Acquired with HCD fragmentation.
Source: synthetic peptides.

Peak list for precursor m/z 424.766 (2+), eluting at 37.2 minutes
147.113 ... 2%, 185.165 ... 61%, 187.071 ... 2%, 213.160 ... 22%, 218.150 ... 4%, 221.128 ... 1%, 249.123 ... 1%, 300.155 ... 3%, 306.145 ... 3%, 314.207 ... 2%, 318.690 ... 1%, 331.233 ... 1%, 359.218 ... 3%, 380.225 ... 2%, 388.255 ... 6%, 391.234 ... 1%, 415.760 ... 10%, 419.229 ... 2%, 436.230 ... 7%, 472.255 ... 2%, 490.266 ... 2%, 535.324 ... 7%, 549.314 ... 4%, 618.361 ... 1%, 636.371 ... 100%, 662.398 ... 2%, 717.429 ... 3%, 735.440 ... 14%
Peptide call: LVTFGLAK 99%
Modified residues: none | Molecular formula: C41H69N9O10 | Explained intensity: 90% | Cleavages seen: 7 of 7 | Precursor neutral mass: 847.517 Da | Stretches of unproven order: none
Annotation: 636.371 [y_6] | 185.165 [a_2] | 213.160 [b_2] | 735.440 [y_7] | 415.760 [parent-H2O++] | 535.324 [y_5] | 388.255 [y_4] | 218.150 [y_2] | 359.218 [y_7-H2O++] | 717.429 [y_7-H2O] | 306.145 [TFG internal] | 314.207 [b_3] | 147.113 [y_1] | 419.229 [TFGL internal] | 618.361 [y_6-H2O] | 249.123 [TF internal] | 221.128 [TF-CO internal] | 331.233 [y_3] | 318.690 [y_6++]